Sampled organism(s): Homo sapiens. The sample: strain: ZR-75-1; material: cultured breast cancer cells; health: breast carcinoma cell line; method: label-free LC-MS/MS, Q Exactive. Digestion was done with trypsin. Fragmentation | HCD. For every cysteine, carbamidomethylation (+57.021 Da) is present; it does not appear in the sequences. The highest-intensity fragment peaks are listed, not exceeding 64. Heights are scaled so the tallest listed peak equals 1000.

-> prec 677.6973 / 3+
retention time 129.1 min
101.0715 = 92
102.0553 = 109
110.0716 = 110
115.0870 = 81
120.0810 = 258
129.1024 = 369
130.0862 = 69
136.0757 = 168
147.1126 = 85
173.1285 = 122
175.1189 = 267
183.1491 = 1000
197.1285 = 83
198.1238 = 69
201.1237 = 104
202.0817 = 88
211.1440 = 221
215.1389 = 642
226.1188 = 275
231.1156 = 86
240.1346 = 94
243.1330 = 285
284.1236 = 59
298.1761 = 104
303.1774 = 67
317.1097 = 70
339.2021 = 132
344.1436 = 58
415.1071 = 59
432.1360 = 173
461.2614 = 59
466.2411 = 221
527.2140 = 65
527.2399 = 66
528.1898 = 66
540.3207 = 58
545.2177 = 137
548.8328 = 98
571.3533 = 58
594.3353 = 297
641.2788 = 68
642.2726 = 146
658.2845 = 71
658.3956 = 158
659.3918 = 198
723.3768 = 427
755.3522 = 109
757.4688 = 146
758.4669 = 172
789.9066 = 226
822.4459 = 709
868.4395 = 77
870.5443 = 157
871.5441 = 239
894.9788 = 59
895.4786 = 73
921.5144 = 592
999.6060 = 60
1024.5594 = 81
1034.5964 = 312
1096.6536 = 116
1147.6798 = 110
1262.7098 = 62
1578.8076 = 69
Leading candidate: LEPISNDDLLVVEKYQR
Probability: 0.99
Could also be: n/a
Mods: none; Chemical formula: C90H147N23O30; Backbone bonds with an ion: 12 of 16; From protein: Myoferlin (MYOF, Q9NZM1); Residues: 554-570; Species: Homo sapiens; Measured neutral mass: 2030.070 Da
Interpreted peaks:
175.1189,y1+
303.1774,y2+
466.2411,y3+
594.3353,y4+
723.3768,y5+
822.4459,y6+
921.5144,y7+
461.2614,y7++
1034.5964,y8+
1147.6798,y9+
1262.7098,y10+
1578.8076,y13+
789.9066,y13++
894.9788,y15++
243.1330,b2+
215.1389,a2+
173.1285,int(IS-CO)
183.1491,int(PI-CO)
201.1237,int(IS)
202.0817,int(SN)
211.1440,int(PI)
298.1761,int(PIS)
317.1097,int(SND)
344.1436,int(DDL)
432.1360,int(SNDD)
642.2726,int(PISNDD)
101.0715,imm(Q)
102.0553,imm(E)
136.0757,imm(Y)
895.4786,y15++ M+1